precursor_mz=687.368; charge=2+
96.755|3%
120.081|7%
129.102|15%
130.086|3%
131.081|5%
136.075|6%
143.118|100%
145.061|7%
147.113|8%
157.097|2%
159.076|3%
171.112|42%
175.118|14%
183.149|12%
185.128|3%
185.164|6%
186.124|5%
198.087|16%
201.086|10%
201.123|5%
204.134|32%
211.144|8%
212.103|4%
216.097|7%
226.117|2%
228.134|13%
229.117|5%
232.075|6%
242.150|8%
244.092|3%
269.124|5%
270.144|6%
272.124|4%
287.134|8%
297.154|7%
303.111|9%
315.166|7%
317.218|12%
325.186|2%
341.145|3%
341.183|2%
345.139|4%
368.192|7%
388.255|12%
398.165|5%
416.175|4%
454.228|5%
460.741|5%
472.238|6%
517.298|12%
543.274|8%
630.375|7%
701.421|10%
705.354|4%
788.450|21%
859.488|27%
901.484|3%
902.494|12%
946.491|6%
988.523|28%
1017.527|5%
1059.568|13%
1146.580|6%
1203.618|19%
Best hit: AVGSAEASAIEAIGK
Posterior probability: 0.99
PTMs: none | Elemental formula: C58H100N16O22 | Intensity explained: 72% | Bond coverage: 13 of 14 | Neutral mass: 1372.721 Da | Order taken from the database: A1-V2
Peaks accounted for: {"147.113": "y(1)", "204.134": "y(2)", "317.218": "y(3)", "388.255": "y(4)", "517.298": "y(5)", "630.375": "y(6)", "701.421": "y(7)", "788.450": "y(8)", "859.488": "y(9)", "988.523": "y(10)", "1059.568": "y(11)", "1203.618": "y(13)", "171.112": "b(2)", "228.134": "b(3)", "315.166": "b(4)", "129.102": "y(1)-H2O", "130.086": "y(1)-NH3", "186.124": "y(2)-H2O", "297.154": "b(4)-H2O", "368.192": "b(5)-H2O", "143.118": "a(2)", "131.081": "internal-SA-CO", "145.061": "internal-GS", "157.097": "internal-VG", "159.076": "internal-SA", "185.128": "internal-AI", "198.087": "internal-GSA-H2O", "201.086": "internal-AE", "216.097": "internal-GSA", "242.150": "internal-AIG", "272.124": "internal-AEA", "345.139": "internal-GSAE"}

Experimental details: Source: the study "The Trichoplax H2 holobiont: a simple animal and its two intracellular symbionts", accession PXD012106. Species: Trichoplax sp. H2. Experimental condition: material: whole animals. Proteins were digested with trypsin. How were the spectra acquired? On Q Exactive, using HCD.